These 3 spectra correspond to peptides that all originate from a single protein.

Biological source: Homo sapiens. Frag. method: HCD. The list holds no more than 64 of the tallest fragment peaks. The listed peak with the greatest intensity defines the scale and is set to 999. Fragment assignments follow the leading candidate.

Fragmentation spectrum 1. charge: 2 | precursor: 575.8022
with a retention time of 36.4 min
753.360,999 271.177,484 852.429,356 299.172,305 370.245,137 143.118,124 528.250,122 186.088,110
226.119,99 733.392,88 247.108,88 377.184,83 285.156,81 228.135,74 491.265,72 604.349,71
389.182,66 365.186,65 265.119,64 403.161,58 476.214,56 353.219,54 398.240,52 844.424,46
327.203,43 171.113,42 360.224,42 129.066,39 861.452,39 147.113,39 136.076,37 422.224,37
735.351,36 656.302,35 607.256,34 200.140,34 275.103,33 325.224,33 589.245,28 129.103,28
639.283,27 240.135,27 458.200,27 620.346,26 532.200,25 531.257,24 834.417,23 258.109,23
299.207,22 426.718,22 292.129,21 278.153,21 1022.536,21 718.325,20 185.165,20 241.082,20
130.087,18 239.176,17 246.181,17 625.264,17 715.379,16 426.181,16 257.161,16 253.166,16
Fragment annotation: y1+ 147.113; y2+ 278.153; y3+ 365.186; y4+ 528.250; y5+ 656.302; y6+ 753.360; y6++ 377.184; y7+ 852.429; y7++ 426.718; y9+ 1022.536; b2+ 129.066; b3+ 186.088; b4+ 299.172; b5+ 398.240; y1-H2O+ 129.103; y1-NH3+ 130.087; y5-NH3+ 639.283; y6-H2O+ 735.351; y7-H2O+ 834.417; a4+ 271.177; a5+ 370.245; int(GI-CO) 143.118; int(GI) 171.113; int(PQ) 226.119; int(GGI) 228.135; int(QY) 292.129; int(GGIV) 327.203; int(PQY) 389.182; int(PQYS) 476.214; int(PQYSM) 607.256; imm Y 136.076
Assignment: AGGIVPQYSMK, 99%

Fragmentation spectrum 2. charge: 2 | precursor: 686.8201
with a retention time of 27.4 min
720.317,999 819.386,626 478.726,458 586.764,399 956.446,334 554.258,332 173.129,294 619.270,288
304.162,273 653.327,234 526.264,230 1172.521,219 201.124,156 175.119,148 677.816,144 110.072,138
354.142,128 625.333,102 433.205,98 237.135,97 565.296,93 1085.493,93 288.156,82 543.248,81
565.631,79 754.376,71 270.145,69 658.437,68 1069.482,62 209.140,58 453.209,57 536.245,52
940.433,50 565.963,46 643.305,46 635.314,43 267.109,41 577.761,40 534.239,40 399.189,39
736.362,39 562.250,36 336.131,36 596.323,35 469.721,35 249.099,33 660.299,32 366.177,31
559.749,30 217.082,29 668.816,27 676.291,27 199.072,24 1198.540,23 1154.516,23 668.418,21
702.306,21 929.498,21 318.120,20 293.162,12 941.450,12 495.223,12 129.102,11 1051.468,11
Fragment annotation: y1+ 175.119; y2+ 304.162; y3+ 433.205; y4+ 562.250; y5+ 619.270; y6+ 720.317; y7+ 819.386; y8+ 956.446; y8++ 478.726; y9+ 1085.493; y9++ 543.248; y10+ 1172.521; y10++ 586.764; y11++ 643.305; b2+ 201.124; b3+ 288.156; b5+ 554.258; b6+ 653.327; b7+ 754.376; b9+ 940.433; b10+ 1069.482; y6-H2O+ 702.306; y8-H2O++ 469.721; y9-H2O++ 534.239; y10-H2O+ 1154.516; y10-H2O++ 577.761; b3-H2O+ 270.145; b4-H2O+ 399.189; b5-H2O+ 536.245; b6-H2O+ 635.314; b7-H2O+ 736.362; b10-H2O+ 1051.468; a2+ 173.129; a5+ 526.264; a6+ 625.333; precursor-H2O++ 677.816; int(SE-H2O) 199.072; int(HV-CO) 209.140; int(SE) 217.082; int(HV) 237.135; int(EH-H2O) 249.099; int(EH) 267.109; int(SEH-H2O) 336.131; int(SEH) 354.142; int(EHV) 366.177; int(SEHV) 453.209; imm H 110.072
Assignment: SLSEHVTGEEER, 99%

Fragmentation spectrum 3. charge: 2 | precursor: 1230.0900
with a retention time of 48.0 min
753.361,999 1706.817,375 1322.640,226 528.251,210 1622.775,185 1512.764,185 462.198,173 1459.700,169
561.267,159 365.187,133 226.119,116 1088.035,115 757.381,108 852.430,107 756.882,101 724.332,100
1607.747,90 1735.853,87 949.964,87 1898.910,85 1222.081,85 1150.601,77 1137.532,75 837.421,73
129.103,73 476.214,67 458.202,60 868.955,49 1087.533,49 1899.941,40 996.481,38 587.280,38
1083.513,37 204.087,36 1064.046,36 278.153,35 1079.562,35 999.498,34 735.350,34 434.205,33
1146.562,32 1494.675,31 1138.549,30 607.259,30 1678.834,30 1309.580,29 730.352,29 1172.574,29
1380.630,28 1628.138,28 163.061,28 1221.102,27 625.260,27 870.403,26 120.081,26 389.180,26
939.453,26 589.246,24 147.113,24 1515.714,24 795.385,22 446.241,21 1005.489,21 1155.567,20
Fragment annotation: y1+ 147.113; y2+ 278.153; y3+ 365.187; y4+ 528.251; y6+ 753.361; y7+ 852.430; y10+ 1079.562; y11+ 1150.601; y13+ 1322.640; y14+ 1459.700; y14++ 730.352; y15+ 1622.775; y16+ 1735.853; y17+ 1898.910; y17++ 949.964; y18++ 999.498; y22++ 1172.574; b5+ 462.198; b6+ 561.267; b7+ 724.332; b8+ 837.421; b10+ 1137.532; b12+ 1309.580; b13+ 1380.630; b15+ 1494.675; b16+ 1607.747; b17+ 1706.817; y1-H2O+ 129.103; y6-H2O+ 735.350; b16-H2O++ 795.385; a5+ 434.205; a17+ 1678.834; precursor-H2O++ 1221.102; int(PQ) 226.119; int(PQY) 389.180; int(PQYS) 476.214; int(PQYSM) 607.259; imm F 120.081
Assignment: DFAGAVYIYHGDAGGIVPQYSMK, 99%

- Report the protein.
  Integrin alpha-9 (ITGA9, Q13797).

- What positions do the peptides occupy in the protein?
  DFAGAVYIYHGDAGGIVPQYSMK (391-413), AGGIVPQYSMK (403-413), SLSEHVTGEEER (580-591).

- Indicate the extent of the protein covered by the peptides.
  35 of the 1035 residues, or 3%.